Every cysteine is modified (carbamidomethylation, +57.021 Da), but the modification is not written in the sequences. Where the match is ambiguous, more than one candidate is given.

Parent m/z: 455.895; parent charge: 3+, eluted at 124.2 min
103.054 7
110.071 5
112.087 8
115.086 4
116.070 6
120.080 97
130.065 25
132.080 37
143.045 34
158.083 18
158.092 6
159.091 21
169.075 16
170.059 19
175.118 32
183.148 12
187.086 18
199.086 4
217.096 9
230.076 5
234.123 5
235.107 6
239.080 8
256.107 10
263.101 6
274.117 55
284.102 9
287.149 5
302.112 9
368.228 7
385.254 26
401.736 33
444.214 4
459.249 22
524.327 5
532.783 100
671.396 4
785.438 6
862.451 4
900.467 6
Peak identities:
y_1: 175.118
y_3: 385.254
y_6²⁺: 401.736
y_7²⁺: 459.249
y_8²⁺: 532.783
b_2: 302.112
y_1-NH3: 158.092
y_3-NH3: 368.228
y_4-NH3: 524.327
y_5-NH3: 671.396
y_6-NH3: 785.438
y_7-NH3: 900.467
b_2-H2O: 284.102
a_2: 274.117
int(DN): 230.076
int(FD-CO): 235.107
int(FD): 263.101
imm R-NH3: 112.087
imm F: 120.080
imm W: 159.091
Top candidate: DWFDNFRPIR
Confidence: high, 99%
Alternatives: -
Mods: none
Intensity explained: 65%
Cleavages seen: 5 of 9
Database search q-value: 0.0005

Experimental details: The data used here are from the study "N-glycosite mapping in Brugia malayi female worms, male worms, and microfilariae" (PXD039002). Sample: Brugia malayi. The sample: material: microfilariae; time: microfilariae; treatment: PNGase F deglycosylation in 18O water; extract: total tryptic peptides (no enrichment). The protease here was trypsin. The spectra come from Q Exactive, and fragmentation was by HCD.